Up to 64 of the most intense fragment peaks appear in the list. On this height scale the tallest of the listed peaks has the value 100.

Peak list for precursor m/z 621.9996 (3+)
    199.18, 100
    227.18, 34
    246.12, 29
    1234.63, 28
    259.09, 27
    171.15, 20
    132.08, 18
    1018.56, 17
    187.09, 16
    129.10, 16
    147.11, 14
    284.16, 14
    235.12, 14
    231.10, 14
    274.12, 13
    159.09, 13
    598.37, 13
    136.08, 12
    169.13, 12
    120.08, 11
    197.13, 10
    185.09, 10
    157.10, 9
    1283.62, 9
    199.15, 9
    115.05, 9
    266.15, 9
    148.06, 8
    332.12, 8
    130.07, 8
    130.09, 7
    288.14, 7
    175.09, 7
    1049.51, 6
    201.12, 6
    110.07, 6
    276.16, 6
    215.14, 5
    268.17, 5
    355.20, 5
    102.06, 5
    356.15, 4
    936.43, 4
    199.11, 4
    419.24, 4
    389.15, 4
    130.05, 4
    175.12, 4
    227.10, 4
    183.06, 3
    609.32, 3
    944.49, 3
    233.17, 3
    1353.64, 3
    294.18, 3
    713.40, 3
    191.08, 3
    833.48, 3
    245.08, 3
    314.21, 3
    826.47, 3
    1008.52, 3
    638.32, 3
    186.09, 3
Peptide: LLSPVAPHLAEELW(+31.99)EK, probability 0.35 or something unlisted, probability 0.65
Observed mass: 1862.977 Da
Peak identities: 102.06 [E immonium], 110.07 [H immonium], 129.10 [y1-H2O], 130.09 [y1-NH3], 147.11 [y1], 159.09 [W immonium], 199.18 [a2], 227.18 [b2], 266.15 [internal SPV-H2O], 268.17 [internal PVA], 276.16 [y2], 284.16 [internal SPV], 314.21 [b3], 355.20 [internal SPVA], 936.43 [y7], 1049.51 [y8], 1283.62 [y10]

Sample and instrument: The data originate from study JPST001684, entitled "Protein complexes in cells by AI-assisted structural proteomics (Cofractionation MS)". Material from Bacillus subtilis subsp. subtilis str. 168 was analysed. Recorded for this sample: strain: 168. The proteins had been digested by trypsin. Recorded on Q Exactive.